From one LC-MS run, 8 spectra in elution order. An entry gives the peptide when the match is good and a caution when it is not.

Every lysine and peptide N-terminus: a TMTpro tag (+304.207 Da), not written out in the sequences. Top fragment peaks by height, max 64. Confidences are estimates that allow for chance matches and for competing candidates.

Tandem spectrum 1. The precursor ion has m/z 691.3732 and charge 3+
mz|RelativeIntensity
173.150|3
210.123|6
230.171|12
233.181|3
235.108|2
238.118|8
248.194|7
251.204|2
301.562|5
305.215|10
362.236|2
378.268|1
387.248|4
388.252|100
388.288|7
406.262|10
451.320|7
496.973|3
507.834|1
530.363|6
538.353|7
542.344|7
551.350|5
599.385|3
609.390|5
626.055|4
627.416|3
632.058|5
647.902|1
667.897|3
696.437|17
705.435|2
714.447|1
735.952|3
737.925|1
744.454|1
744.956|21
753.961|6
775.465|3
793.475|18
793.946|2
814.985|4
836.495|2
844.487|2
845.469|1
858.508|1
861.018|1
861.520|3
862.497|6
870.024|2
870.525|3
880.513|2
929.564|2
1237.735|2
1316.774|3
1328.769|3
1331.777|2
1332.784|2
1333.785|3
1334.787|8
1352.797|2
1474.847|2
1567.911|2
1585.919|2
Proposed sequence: T[Phospho]PPKS[Phospho]PSASK - 0.90 / T[Phospho]PPKSPS[Phospho]ASK - 0.10
The fragments leave the site open.
Error: +1.9 ppm | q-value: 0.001
Matched peaks for the leading candidate: 451.320 is y1 | 538.353 is y2 | 609.390 is y3 | 793.475 is y5 | 793.946 is y9++ | 775.465 is y5-H2O | 862.497 is y6-H3PO4 | 647.902 is y7-H3PO4++ | 744.956 is y9-H3PO4++ | 507.834 is b4-H3PO4++ | 627.416 is internal-PPK | 305.215 is whole tag

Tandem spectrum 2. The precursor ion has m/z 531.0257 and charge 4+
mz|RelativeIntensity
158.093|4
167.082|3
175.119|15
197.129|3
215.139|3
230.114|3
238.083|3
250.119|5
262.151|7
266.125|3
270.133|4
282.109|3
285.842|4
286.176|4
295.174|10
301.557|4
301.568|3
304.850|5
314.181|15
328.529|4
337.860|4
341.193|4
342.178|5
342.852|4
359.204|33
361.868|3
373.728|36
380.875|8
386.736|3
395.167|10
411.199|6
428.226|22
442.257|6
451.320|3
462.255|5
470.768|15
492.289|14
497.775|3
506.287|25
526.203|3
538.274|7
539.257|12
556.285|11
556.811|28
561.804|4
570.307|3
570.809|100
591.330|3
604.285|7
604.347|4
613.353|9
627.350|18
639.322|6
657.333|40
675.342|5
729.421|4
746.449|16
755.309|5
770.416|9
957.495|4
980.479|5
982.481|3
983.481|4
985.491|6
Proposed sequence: ARVDHGAEIITQS[Phospho]PSR - 0.99
Error: +1.7 ppm | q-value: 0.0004
Matched peaks: 175.119 is y1 | 262.151 is y2 | 359.204 is y3 | 526.203 is y4 | 755.309 is y6 | 746.449 is b4 | 373.728 is b4++ | 442.257 is b5++ | 295.174 is b5+++ | 470.768 is b6++ | 314.181 is b6+++ | 506.287 is b7++ | 337.860 is b7+++ | 570.809 is b8++ | 380.875 is b8+++ | 627.350 is b9++ | 158.093 is y1-NH3 | 341.193 is y3-H2O | 342.178 is y3-NH3 | 428.226 is y4-H3PO4 | 556.285 is y5-H3PO4 | 657.333 is y6-H3PO4 | 770.416 is y7-H3PO4 | 729.421 is b4-NH3 | 462.255 is b6-NH3++ | 497.775 is b7-NH3++ | 561.804 is b8-H2O++ | 197.129 is internal-IT-H2O | 215.139 is internal-IT | 230.114 is internal-TQ | 266.125 is internal-HGA | 395.167 is internal-HGAE

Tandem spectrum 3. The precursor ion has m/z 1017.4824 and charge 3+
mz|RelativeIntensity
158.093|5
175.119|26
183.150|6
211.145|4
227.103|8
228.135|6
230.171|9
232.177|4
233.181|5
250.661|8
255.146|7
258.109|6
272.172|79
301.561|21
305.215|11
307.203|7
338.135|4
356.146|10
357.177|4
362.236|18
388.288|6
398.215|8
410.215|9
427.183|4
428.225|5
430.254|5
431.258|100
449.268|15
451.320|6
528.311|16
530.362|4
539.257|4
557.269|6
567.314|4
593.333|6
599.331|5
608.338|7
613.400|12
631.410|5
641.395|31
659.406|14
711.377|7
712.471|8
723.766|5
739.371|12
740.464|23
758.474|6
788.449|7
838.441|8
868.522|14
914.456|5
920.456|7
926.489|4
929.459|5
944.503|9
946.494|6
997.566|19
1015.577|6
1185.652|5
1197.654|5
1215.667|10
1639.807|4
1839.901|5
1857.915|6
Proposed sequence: GS[Phospho]PIVQEPEEASEPKEESS[Phospho]PR - 0.95 / GS[Phospho]PIVQEPEEASEPKEES[Phospho]SPR - 0.05
The fragments leave the site open.
Error: +2.4 ppm
Matched peaks for the leading candidate: 175.119 is y1 | 272.172 is y2 | 362.236 is b1 | 739.371 is b4 | 838.441 is b5 | 158.093 is y1-NH3 | 255.146 is y2-NH3 | 428.225 is y4-H3PO4 | 557.269 is y5-H3PO4 | 1215.667 is y8-H3PO4 | 608.338 is y8-H3PO4++ | 1857.915 is y14-H3PO4 | 929.459 is y14-H3PO4++ | 431.258 is b2-H3PO4 | 528.311 is b3-H3PO4 | 641.395 is b4-H3PO4 | 740.464 is b5-H3PO4 | 868.522 is b6-H3PO4 | 997.566 is b7-H3PO4 | 1639.807 is b13-H3PO4 | 711.377 is a4 | 183.150 is internal-PI-CO | 211.145 is internal-PI | 227.103 is internal-EP | 228.135 is internal-VQ | 258.109 is internal-QE | 338.135 is internal-EPE-H2O | 356.146 is internal-EPE | 357.177 is internal-VQE | 427.183 is internal-PEEA | 530.362 is internal-PK | 567.314 is internal-PIVQE | 659.406 is internal-EPK | 788.449 is internal-EPKE | 305.215 is whole tag

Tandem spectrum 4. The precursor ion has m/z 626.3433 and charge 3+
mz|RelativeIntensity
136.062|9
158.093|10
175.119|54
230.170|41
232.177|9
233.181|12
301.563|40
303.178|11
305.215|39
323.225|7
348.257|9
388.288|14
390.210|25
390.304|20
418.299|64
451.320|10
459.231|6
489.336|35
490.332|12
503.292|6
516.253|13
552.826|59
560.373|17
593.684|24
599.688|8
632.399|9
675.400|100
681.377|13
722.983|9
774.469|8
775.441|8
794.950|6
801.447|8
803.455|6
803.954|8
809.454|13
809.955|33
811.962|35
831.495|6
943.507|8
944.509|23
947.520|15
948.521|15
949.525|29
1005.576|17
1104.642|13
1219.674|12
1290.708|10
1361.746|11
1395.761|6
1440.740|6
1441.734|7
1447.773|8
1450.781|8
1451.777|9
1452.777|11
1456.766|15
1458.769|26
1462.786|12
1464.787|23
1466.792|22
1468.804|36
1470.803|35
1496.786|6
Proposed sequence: LAADVGKGS[Phospho]SQR - 0.95
Error: +0.9 ppm | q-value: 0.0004
Matched peaks: 175.119 is y1 | 303.178 is y2 | 390.210 is y3 | 418.299 is b1 | 489.336 is b2 | 560.373 is b3 | 675.400 is b4 | 774.469 is b5 | 831.495 is b6 | 632.399 is b7++ | 158.093 is y1-NH3 | 459.231 is y4-H3PO4 | 516.253 is y5-H3PO4 | 1005.576 is y7-H3PO4 | 503.292 is y7-H3PO4++ | 1104.642 is y8-H3PO4 | 552.826 is y8-H3PO4++ | 1219.674 is y9-H3PO4 | 1290.708 is y10-H3PO4 | 1361.746 is y11-H3PO4 | 681.377 is y11-H3PO4++ | 390.304 is a1 | 593.684 is p-H3PO4+++ | 490.332 is internal-GK | 305.215 is whole tag

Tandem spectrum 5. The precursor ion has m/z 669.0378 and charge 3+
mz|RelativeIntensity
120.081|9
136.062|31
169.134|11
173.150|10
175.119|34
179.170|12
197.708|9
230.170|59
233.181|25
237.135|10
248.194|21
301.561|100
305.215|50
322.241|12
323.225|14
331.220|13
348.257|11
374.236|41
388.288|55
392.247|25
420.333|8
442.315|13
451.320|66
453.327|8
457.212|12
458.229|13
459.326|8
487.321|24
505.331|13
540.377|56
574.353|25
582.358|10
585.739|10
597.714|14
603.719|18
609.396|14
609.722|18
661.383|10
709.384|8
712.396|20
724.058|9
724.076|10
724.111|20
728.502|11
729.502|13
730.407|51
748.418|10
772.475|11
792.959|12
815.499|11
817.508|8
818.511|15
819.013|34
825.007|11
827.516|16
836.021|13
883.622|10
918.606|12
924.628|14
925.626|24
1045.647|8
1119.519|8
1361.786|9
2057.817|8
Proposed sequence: SLS[Phospho]SS[Phospho]PVKK - 0.80 / SLSS[Phospho]S[Phospho]PVKK - 0.15
The fragments leave the site open.
Matched peaks for the leading candidate: 451.320 is y1 | 883.622 is y2 | 442.315 is y2++ | 540.377 is y4++ | 392.247 is b1 | 505.331 is b2 | 487.321 is b2-H2O | 574.353 is b3-H3PO4 | 661.383 is b4-H3PO4 | 305.215 is whole tag

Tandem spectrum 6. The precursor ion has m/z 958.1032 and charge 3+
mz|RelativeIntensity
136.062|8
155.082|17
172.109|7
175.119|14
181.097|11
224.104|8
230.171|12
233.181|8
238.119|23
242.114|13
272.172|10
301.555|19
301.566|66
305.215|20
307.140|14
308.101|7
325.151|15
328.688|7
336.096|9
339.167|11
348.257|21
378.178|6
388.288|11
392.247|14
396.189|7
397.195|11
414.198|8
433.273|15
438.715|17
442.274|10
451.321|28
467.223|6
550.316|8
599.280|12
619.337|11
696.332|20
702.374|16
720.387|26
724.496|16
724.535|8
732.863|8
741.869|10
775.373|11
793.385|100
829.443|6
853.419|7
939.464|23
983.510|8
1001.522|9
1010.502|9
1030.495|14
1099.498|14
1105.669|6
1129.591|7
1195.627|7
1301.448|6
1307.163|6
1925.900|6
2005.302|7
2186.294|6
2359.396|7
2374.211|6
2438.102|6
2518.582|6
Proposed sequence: SGTST[Phospho]PTTPGSTAITPGT[Phospho]PPSYSSR - 0.40 / SGTS[Phospho]TPTTPGSTAITPGT[Phospho]PPSYSSR - 0.25 / anything else - 0.35
The fragments leave the site open.
Matched peaks for the leading candidate: 175.119 is y1 | 599.280 is y5 | 696.332 is y6 | 793.385 is y7 | 397.195 is y7++ | 392.247 is b1 | 550.316 is b3 | 775.373 is y7-H2O | 438.715 is y8-H3PO4++ | 467.223 is y9-H3PO4++ | 1030.495 is y10-H3PO4 | 619.337 is b4-H2O | 720.387 is b5-H3PO4 | 1099.498 is b8-H2O | 224.104 is internal-PGS-H2O | 242.114 is internal-PGS | 336.096 is internal-PGT[Phospho] | 414.198 is internal-PGSTA | 305.215 is whole tag

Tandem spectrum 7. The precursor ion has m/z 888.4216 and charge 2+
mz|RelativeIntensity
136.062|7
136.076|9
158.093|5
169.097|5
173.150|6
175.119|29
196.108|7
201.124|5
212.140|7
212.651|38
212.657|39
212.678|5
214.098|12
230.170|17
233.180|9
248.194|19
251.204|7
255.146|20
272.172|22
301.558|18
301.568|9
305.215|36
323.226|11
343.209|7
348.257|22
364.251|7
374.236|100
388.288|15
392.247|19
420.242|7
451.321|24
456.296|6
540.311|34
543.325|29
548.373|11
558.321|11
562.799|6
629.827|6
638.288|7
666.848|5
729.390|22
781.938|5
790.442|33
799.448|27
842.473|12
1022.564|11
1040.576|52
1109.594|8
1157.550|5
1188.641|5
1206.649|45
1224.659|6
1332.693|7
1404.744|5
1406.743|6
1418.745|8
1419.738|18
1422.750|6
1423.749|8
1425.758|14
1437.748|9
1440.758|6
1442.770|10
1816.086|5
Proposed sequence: S[Phospho]PS[Phospho]PTLGESLAPR - 0.95
Error: +3.3 ppm
Matched peaks: 175.119 is y1 | 272.172 is y2 | 343.209 is y3 | 456.296 is y4 | 543.325 is y5 | 729.390 is y7 | 842.473 is y8 | 1040.576 is y10 | 158.093 is y1-NH3 | 255.146 is y2-NH3 | 1022.564 is y10-H2O | 1109.594 is y11-H3PO4 | 1206.649 is y12-H3PO4 | 638.288 is b3-H3PO4 | 305.215 is whole tag

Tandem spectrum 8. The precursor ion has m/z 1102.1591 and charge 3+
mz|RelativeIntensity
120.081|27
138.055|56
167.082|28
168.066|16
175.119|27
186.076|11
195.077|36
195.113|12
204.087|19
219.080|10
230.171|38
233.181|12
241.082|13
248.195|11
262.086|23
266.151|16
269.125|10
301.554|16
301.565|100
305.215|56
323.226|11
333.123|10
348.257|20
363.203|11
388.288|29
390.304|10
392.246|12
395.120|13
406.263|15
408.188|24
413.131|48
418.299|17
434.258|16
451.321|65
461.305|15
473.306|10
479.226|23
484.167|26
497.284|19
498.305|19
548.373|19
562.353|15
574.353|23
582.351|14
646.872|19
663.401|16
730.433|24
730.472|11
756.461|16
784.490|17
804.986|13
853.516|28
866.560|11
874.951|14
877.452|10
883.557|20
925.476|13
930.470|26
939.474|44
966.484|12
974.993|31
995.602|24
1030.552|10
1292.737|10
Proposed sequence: EKEPAEGNES[Phospho]SEAPS[Phospho]PVNAM[Oxidation]NSFV - 0.30 / EKEPAEGNESS[Phospho]EAPS[Phospho]PVNAM[Oxidation]NSFV - 0.25 / EKEPAEGNES[Phospho]SEAPSPVNAM[Oxidation]NS[Phospho]FV - 0.20 / EKEPAEGNESS[Phospho]EAPSPVNAM[Oxidation]NS[Phospho]FV - 0.15
The fragments leave the site open.
Matched peaks for the leading candidate: 434.258 is b1 | 866.560 is b2 | 995.602 is b3 | 498.305 is b3++ | 582.351 is b5++ | 1292.737 is b6 | 646.872 is b6++ | 930.470 is y9-CH4SO | 874.951 is b11-H3PO4++ | 939.474 is b12-H3PO4++ | 974.993 is b13-H3PO4++ | 406.263 is a1 | 120.081 is imm(F) | 305.215 is whole tag

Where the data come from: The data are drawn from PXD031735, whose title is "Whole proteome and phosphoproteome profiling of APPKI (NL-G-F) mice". The sample originates from Mus musculus. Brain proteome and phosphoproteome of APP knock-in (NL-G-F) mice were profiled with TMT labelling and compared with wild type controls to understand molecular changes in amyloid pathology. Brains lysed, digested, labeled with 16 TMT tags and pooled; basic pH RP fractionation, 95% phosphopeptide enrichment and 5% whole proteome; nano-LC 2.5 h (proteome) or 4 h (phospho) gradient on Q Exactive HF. Recorded for this sample: material: brain. Enzymatic digestion was performed using trypsin. MS/MS on Q Exactive HF, fragmentation by HCD.